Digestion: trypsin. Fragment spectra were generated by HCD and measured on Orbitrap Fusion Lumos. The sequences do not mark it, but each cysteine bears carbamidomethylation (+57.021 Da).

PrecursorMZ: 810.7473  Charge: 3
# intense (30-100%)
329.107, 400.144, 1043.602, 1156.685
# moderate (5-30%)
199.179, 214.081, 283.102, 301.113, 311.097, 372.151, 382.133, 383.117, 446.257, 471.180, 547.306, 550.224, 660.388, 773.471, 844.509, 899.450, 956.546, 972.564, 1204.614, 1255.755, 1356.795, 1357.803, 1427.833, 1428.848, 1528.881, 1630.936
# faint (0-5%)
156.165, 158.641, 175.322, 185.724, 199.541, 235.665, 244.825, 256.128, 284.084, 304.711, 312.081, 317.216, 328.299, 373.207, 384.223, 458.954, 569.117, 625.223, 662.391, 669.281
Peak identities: 317.22 is y3 | 446.26 is y4 | 547.31 is y5 | 660.39 is y6 | 773.47 is y7 | 844.51 is y8 | 972.56 is y9 | 1043.60 is y10 | 1156.69 is y11 | 1255.76 is y12 | 1356.80 is y13 | 1427.83 is y14 | 1528.88 is y15 | 214.08 is b2 | 329.11 is b3 | 400.14 is b4 | 471.18 is b5 | 311.10 is b3-H2O | 312.08 is b3-NH3 | 382.13 is b4-H2O | 383.12 is b4-NH3 | 625.22 is b7-H2O | 301.11 is a3 | 372.15 is a4 | 373.21 is int TATV | 384.22 is int LAQA | 1357.80 is y13 M+1 | 1428.85 is y14 M+1
Match: (+27.99)-ANDAAGDGTTTATVLAQAIITEGLK
Estimated probability: 85%
Next best: -
Mods: formylation on the N-terminus; Chemical formula: C102H172N28O40; Monoisotopic mass: 2429.2286 Da; Share of listed intensity explained: 83%; Backbone bonds with an ion: 17 of 24; Measured neutral mass: 2429.220 Da; Stretches of unproven order: A1-N2, G6-T10, G23-K25